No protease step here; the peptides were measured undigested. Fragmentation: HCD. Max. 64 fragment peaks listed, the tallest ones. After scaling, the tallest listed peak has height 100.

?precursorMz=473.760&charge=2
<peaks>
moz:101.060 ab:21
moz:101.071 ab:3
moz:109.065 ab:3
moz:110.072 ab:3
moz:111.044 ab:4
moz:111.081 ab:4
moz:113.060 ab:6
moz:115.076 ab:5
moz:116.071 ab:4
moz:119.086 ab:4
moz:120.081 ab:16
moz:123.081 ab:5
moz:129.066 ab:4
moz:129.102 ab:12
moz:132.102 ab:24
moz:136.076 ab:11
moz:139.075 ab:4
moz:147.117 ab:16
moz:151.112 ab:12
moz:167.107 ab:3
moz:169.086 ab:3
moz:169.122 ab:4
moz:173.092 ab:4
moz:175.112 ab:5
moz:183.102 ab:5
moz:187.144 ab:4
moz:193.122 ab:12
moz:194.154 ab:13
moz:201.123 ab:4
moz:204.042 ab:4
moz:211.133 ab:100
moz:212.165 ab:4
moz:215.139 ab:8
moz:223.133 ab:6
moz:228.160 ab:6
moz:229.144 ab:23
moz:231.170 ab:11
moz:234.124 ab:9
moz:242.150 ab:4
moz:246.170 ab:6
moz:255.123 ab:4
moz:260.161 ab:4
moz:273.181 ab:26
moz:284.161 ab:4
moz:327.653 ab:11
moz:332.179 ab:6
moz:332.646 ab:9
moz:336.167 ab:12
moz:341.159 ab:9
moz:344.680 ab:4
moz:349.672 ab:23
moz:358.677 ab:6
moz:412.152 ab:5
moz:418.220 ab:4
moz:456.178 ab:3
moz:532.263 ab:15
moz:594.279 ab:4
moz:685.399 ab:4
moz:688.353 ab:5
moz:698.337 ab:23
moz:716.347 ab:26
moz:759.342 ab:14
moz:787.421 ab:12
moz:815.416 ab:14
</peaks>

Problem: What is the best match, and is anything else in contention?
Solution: NFRNPSVL (0.99)

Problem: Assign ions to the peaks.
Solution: 120.081: F immonium, 132.102: y1, 231.170: y2, 234.124: a2, 284.161: internal-PSV, 349.672: b6-H2O²⁺, 358.677: b6²⁺, 418.220: b3, 532.263: b4, 685.399: y6, 688.353: a6, 698.337: b6-H2O, 716.347: b6, 787.421: a7, 815.416: b7